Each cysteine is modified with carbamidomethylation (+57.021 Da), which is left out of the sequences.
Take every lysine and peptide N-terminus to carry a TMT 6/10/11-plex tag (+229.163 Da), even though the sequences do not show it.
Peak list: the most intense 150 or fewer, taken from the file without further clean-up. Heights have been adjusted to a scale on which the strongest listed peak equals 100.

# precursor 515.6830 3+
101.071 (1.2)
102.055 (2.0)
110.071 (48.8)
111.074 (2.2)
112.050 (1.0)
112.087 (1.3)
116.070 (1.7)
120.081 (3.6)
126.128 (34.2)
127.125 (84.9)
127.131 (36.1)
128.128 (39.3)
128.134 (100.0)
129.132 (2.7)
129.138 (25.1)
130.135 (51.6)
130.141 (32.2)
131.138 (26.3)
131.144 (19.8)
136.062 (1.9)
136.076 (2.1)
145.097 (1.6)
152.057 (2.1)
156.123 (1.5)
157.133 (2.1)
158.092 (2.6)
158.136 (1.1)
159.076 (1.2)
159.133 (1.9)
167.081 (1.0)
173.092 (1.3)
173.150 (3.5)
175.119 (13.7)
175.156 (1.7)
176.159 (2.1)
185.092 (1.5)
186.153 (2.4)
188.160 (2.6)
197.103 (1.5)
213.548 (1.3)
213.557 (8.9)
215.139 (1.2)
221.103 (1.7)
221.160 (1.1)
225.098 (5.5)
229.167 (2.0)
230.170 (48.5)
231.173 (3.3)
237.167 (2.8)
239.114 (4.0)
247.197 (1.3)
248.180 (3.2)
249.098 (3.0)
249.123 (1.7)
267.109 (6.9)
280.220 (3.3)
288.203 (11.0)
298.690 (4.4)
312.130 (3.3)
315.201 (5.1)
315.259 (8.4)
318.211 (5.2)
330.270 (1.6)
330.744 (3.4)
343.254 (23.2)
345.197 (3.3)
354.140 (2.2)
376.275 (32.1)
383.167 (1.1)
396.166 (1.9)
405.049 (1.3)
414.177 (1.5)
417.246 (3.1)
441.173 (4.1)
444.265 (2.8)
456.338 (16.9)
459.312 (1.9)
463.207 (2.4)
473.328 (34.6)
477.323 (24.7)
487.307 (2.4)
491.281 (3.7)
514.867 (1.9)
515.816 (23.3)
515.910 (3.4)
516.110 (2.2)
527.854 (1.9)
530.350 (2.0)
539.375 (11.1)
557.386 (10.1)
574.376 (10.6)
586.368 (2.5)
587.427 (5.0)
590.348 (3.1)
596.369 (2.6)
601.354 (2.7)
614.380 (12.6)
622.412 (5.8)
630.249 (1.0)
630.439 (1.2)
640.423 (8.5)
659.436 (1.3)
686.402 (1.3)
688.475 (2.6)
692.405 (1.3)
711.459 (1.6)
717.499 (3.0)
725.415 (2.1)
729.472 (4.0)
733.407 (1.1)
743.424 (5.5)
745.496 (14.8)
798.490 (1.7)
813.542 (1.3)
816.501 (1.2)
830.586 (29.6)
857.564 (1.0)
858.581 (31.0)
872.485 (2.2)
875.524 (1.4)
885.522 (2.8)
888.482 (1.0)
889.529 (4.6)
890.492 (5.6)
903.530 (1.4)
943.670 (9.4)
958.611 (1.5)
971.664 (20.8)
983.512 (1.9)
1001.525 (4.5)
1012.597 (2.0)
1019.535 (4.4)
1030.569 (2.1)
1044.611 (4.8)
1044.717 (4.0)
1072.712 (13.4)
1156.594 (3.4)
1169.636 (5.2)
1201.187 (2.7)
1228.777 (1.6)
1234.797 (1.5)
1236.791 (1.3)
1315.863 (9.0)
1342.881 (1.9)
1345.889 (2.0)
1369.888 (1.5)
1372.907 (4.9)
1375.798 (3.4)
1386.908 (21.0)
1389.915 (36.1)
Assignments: y1 +K (376.275) | y2 +P (473.328) | y2^2 (237.167) | y3 +T (574.376) | y6 +GLI (857.564) | y7 +T (958.611) | b1 +K (587.427) | b2 +T (688.475) | b3 +G (745.496) | b4 +L (858.581) | b5 +I (971.664) | b6 +T (1072.712) | b6-H2O^2 (527.854) | a3 (717.499) | a4 (830.586) | a5 (943.670) | a6 (1044.717) | cleaved tag (230.170) | reporter ion (126.128) | reporter ion (127.125) | reporter ion (127.131) | reporter ion (128.128) | reporter ion (128.134) | reporter ion (129.132) | reporter ion (129.138) | reporter ion (130.135) | reporter ion (130.141) | reporter ion (131.138) | reporter ion (131.144) | cleaved tag+i (231.173)
Best hit: KTGLITPK, almost certain, 99%
PTMs: only the fixed ones
Precursor mass error: +0.1 ppm
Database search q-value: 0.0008
Taxon: Homo sapiens
Observed mass: 1544.027 Da

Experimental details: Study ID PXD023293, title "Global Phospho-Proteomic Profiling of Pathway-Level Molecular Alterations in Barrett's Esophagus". The material is from Homo sapiens. Sample details: material: esophageal biopsy; multiplexed: Barrett's esophagus, paired adjacent normal and non-Barrett's control biopsies. Peptides were produced with trypsin as the protease. What were the spectra measured on? Q Exactive HF-X. Multiply charged fragments may be listed at their singly charged m/z, since the data were charge-deconvoluted.